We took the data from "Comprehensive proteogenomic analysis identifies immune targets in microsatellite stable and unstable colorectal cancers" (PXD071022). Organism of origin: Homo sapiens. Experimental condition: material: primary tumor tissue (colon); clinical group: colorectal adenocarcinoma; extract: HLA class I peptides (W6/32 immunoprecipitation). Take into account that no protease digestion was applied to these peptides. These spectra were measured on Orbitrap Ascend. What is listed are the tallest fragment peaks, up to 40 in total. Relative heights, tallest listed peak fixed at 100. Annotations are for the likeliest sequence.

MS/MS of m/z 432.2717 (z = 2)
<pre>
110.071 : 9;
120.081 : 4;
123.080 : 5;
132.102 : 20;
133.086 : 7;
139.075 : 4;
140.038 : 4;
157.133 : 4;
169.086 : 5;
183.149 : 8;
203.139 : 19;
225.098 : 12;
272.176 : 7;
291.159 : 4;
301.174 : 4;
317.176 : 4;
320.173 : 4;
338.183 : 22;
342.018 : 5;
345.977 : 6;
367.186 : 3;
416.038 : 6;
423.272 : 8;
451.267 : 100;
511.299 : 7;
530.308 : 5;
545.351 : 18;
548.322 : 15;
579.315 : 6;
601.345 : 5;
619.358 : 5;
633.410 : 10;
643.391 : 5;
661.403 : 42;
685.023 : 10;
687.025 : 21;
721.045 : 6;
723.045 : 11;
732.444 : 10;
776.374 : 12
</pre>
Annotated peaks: y1 = 132.102, y2 = 203.139, b2 = 225.098, b3 = 338.183, b4 = 451.267, b5 = 548.322, b6 = 661.403, b7 = 732.444, b3-H2O = 320.173, b5-H2O = 530.308, b6-H2O = 643.391, a4 = 423.272, a6 = 633.410, H immonium = 110.071
Possible identities:
  HSIIPLAL - almost certain
Modified residues: none; Theoretical neutral mass: 862.5276 Da; Precursor mass error: +1.4 ppm; Matched intensity: 61%; Source protein: Tensin-1 (TNS1, Q9HBL0); Organism: Homo sapiens; Neutral mass: 862.529 Da